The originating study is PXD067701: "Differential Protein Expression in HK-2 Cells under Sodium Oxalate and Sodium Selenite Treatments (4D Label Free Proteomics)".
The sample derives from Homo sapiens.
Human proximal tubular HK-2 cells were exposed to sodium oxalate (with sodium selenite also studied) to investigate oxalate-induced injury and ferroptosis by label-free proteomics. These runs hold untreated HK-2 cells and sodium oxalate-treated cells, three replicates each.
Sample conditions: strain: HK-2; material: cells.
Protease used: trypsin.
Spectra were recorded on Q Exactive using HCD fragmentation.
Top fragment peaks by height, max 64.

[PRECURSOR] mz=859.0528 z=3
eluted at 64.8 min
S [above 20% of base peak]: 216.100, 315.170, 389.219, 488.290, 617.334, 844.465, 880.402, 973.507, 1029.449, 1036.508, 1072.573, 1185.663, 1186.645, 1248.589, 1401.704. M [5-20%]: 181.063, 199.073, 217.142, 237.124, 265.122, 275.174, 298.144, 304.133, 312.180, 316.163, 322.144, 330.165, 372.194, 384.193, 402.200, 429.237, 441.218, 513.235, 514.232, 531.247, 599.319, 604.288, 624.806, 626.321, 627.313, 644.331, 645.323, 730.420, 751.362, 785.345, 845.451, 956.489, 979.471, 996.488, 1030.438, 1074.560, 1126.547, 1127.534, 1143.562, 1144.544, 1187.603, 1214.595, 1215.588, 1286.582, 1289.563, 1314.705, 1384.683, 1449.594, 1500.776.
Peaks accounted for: 312.180: y2 +HR, 441.218: y3 +E, 604.288: y4 +Y, 751.362: y5 +F, 880.402: y6 +E, 979.471: y7 +V, 1126.547: y8 +F, 1286.582: y9 +C[Carbamidomethyl], 1029.449: b9, 1289.563: b11 +PY, 1449.594: b12 +C[Carbamidomethyl], 217.142: a2
Suggested sequence: MITEHTSNDPYC[Carbamidomethyl]FVEFYEHR (confidence 90%)
Chemical formula: C114H159N29O36S2
Calculated monoisotopic mass: 2574.0944 Da
Organism: Homo sapiens
Precursor neutral mass: 2574.137 Da
Stretches of unproven order: M1-D9, P10-Y11, H19-R20